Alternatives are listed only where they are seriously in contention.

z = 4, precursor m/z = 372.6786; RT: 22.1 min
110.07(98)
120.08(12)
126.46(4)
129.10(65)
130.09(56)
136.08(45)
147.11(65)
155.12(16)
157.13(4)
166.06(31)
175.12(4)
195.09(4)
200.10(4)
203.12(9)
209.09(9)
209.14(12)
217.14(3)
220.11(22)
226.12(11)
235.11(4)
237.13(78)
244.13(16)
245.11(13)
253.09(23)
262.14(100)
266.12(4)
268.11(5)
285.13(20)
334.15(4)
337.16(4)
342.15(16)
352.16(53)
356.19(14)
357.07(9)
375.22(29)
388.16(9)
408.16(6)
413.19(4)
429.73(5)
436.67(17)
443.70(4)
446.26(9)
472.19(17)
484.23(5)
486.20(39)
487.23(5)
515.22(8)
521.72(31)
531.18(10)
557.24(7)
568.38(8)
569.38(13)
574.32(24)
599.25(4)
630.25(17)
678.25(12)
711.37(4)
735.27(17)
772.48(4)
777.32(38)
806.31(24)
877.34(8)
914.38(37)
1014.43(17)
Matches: {"VHDYDFHGAALDK": "99%"}
Modifications: none; Chemical formula: C67H94N18O21; Error: +0.8 ppm; Matched intensity: 76%; Observed mass: 1486.685 Da; Cleavage: one end was not made by the enzyme; Order not fixed by the main ion series: V1-H2
Annotated peaks:
* 262.14 = y2
* 110.07 = H immonium
* 237.13 = b2
* 147.11 = y1
* 129.10 = y1-H2O
* 130.09 = y1-NH3
* 352.16 = b3
* 136.08 = Y immonium
* 486.20 = b8^2
* 777.32 = b6
* 914.38 = b7
* 521.72 = b9^2
* 375.22 = y3
* 574.32 = y6
* 253.09 = internal HD
* 285.13 = internal FH
* 630.25 = b5
* 342.15 = internal FHG
* 244.13 = y2-H2O
* 356.19 = y7^2
* 245.11 = y2-NH3
* 120.08 = F immonium
* 209.14 = a2
* 531.18 = internal HDYD
* 446.26 = y4
* 515.22 = b4
* 557.24 = b10^2
* 429.73 = y8^2
* 413.19 = internal FHGA
* 711.37 = y7
* 334.15 = b3-H2O
* 200.10 = internal GAA
* 337.16 = internal HGAA
* 195.09 = internal HG
* 266.12 = internal HGA

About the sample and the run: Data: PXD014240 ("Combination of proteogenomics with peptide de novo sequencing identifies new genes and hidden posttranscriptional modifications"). The sample was taken from Sordaria macrospora. Experimental condition: strain: R19027 (wild type); genotype: wild type; genome: PRJNA391581; material: mycelium; time: 7 days; medium: BMM liquid medium; method: trypsin digestion, pH 8. Proteolytic enzyme: trypsin.